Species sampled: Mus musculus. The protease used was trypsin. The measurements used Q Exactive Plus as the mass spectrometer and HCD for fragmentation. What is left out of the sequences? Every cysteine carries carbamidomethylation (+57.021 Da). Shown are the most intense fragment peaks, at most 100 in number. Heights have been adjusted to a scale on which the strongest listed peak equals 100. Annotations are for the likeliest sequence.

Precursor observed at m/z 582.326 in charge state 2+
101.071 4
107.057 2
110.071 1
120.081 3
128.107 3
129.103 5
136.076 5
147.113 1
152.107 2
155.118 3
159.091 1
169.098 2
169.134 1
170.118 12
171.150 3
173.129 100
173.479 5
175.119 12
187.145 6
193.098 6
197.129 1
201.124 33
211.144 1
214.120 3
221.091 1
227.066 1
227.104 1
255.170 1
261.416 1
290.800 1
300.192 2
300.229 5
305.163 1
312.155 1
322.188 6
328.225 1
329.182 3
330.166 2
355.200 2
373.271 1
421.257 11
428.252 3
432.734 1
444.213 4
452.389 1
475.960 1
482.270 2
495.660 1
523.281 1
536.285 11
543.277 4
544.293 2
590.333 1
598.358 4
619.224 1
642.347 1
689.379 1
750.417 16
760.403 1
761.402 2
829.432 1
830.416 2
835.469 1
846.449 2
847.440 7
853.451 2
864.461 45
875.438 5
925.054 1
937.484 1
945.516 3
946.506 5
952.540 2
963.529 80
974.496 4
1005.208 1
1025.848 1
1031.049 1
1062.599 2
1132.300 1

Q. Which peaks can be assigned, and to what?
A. 175.119 = y1, 322.188 = y2, 421.257 = y3, 536.285 = y4, 750.417 = y5, 864.461 = y6, 432.734 = y6++, 963.529 = y7, 482.270 = y7++, 1062.599 = y8, 201.124 = b2, 300.192 = b3, 305.163 = y2-NH3, 846.449 = y6-H2O, 847.440 = y6-NH3, 945.516 = y7-H2O, 946.506 = y7-NH3, 173.129 = a2, 214.120 = int(VN), 329.182 = int(NK[+86.0368]), 330.166 = int(K[+86.0368]D), 428.252 = int(VNK[+86.0368]), 444.213 = int(NK[+86.0368]D), 543.277 = int(VNK[+86.0368]D), 120.081 = immonium F

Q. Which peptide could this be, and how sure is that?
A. TVVNK[+86.0368]DVFR [90%]

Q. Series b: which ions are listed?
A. b2 and b3.

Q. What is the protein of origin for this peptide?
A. Large ribosomal subunit protein eL27 (Rpl27, P61358), residues 94 to 102.

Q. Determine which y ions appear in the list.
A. y1, y2, y3, y4, y5, y6, y7 and y8.